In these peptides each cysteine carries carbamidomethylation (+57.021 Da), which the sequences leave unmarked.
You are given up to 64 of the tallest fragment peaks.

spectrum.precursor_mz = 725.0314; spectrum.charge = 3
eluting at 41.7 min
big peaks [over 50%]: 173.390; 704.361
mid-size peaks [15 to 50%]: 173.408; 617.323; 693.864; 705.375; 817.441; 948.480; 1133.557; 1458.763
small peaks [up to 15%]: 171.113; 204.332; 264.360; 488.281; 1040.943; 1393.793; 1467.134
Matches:
  VASISAADPEVGQMISEAIER	strong
Mass error: -0.4 ppm
Share of listed intensity explained: 46%
Backbone bonds with an ion: 7 of 20
Source protein: Chaperonin GroEL (groL2, A0A0D8FWT3)
Residues: 146-166
Protein's organism: Ferrimicrobium acidiphilum
Precursor neutral mass: 2172.072 Da
Cleavage: one end was not made by the enzyme
Matched peaks: [(488.281, "y4"), (617.323, "y5 +E"), (704.361, "y6 +S"), (817.441, "y7 +I"), (948.480, "y8 +M"), (1133.557, "y10 +GQ"), (171.113, "b2 +VA")]

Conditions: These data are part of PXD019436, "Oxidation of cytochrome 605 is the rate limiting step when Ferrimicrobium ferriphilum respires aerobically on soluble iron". The sample is from Ferrimicrobium acidiphilum DSM 19497. Sample details: run type: fraction series; strain: DSM 19497; material: cells; fraction: basic reverse phase fraction 09. The peptides come from proteins digested with trypsin. Instrument and fragmentation method: Orbitrap Fusion, HCD.